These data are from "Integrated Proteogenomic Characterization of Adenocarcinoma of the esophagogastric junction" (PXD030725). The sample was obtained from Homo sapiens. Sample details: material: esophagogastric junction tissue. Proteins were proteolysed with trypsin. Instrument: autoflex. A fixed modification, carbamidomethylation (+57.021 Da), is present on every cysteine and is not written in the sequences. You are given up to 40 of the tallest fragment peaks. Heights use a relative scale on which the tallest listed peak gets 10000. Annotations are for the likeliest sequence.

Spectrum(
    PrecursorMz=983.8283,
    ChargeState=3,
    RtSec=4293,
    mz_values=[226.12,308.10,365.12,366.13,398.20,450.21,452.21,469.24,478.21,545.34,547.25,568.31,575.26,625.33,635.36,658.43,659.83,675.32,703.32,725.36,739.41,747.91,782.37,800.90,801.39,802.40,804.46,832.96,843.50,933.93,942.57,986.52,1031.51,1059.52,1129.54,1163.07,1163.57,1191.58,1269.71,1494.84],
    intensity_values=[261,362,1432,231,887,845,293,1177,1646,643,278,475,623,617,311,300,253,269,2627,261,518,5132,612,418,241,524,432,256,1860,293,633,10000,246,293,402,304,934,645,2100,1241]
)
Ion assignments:
m/z 659.83: y13^2
m/z 800.90: y17^2
m/z 1163.07: y27^2
m/z 1191.58: y28^2 +G
m/z 398.20: b5
m/z 469.24: b6 +A
m/z 568.31: b7 +V
m/z 625.33: b8 +G
Leading candidate: [Acetyl]-AAAAAAVGPGAGGAGSAVPGGAGPCATVSVFPGAR
Confidence: 60%
Other candidates: n/a